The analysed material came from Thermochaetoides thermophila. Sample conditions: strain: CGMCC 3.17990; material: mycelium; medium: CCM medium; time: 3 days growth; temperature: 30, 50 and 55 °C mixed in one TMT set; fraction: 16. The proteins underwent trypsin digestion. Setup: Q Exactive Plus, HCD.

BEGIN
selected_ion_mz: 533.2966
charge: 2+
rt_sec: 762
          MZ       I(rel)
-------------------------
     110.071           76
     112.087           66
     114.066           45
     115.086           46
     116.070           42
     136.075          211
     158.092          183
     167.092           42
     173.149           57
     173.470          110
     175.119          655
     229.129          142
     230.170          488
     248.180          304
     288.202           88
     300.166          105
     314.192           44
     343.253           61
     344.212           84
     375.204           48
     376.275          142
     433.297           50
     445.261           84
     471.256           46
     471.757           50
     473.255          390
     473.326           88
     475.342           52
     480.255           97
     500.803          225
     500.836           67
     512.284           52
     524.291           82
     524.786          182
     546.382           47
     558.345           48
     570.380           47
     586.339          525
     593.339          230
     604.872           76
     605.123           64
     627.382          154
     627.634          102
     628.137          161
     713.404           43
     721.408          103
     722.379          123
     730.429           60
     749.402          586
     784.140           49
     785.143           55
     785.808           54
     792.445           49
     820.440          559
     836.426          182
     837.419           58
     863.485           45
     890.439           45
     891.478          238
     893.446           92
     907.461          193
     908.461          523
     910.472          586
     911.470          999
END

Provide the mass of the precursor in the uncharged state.
1064.579 Da, where the mass equals 2 times (m/z − 1.00728).

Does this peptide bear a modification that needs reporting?
Yes. Present: a TMT 6/10/11-plex tag on the N-terminus.

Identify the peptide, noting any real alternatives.
[TMT6plex]-NELYAAR
How sure: secure

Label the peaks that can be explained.
y1 (175.119), y4 (480.255), y5 (593.339), y6 (722.379), b1 (344.212), b2 (473.255), b3 (586.339), b4 (749.402), b5 (820.440), b6 (891.478), y1-NH3 (158.092), y2-NH3 (229.129), y3-NH3 (300.166), a2 (445.261), a3 (558.345), a4 (721.408), a5 (792.445), a6 (863.485), parent-H2O^2 (524.291), parent-NH3^2 (524.786), imm(R-NH3) (112.087), imm(Y) (136.075), tag ion (230.170)

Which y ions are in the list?
y1, y4, y5 and y6.

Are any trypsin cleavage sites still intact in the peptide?
There are none.

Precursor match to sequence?
Computed m/z 533.2982, giving -2.9 ppm error.